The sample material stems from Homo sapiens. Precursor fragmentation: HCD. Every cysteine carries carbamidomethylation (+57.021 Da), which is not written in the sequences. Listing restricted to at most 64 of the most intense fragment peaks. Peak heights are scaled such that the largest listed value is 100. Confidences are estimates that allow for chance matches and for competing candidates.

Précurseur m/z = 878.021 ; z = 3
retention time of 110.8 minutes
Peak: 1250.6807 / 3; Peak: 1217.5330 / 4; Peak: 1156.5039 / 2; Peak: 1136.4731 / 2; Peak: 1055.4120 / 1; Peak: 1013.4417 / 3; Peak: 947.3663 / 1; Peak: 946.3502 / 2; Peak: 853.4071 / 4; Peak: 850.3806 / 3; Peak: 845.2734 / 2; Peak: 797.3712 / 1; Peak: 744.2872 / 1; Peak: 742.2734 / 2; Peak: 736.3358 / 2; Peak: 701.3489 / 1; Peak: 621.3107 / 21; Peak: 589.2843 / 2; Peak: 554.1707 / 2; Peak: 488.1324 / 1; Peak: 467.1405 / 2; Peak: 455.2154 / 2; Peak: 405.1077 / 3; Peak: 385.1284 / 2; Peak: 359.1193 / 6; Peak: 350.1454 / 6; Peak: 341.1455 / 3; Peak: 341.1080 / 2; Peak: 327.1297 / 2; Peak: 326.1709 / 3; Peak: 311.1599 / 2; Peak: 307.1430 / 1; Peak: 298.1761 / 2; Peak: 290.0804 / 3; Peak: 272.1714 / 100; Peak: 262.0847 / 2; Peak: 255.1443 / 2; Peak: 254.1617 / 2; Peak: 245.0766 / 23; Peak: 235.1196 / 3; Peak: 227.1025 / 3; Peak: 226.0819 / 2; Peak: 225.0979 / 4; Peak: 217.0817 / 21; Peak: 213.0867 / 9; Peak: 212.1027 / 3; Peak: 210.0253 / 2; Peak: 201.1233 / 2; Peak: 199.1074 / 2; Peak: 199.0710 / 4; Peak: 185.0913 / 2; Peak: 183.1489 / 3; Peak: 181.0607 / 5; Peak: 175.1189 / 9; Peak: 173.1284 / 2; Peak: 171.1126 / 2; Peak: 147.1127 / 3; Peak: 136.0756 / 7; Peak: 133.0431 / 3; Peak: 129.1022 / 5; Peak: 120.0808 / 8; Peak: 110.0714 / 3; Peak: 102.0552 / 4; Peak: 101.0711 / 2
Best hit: EN[Deamidated]PDIECADCPIGFYNDPHDPR
Est. probability: 70%
Other candidates: ENPDIECADCPIGFYNDPHDPR isolated at M+1, probability 15%
Deamidation and a 13C precursor both add about 1 Da.
Protein match: Laminin subunit gamma-2 (LAMC2, Q13753) | Protein's organism: Homo sapiens | Observed mass: 2631.041 Da
Identified fragments, assuming the first: 102.0552: a1 | 110.0714: imm. H | 120.0808: imm. F | 133.0431: imm. C(cam) | 136.0756: imm. Y | 171.1126: IG internal | 175.1189: y1 | 185.0913: N[Deamidated]P-CO internal | 213.0867: N[Deamidated]P internal | 217.0817: a2 | 235.1196: PH internal | 245.0766: b2 | 254.1617: y2-H2O | 255.1443: y2-NH3 | 262.0847: EC-CO internal | 272.1714: y2 | 290.0804: EC internal | 311.1599: y5^2 | 326.1709: PDI internal | 327.1297: NDP internal | 350.1454: DPH internal | 455.2154: PDIE internal | 621.3107: y5 | 736.3358: y6 | 850.3806: y7 | 1013.4417: y8 | 1217.5330: y10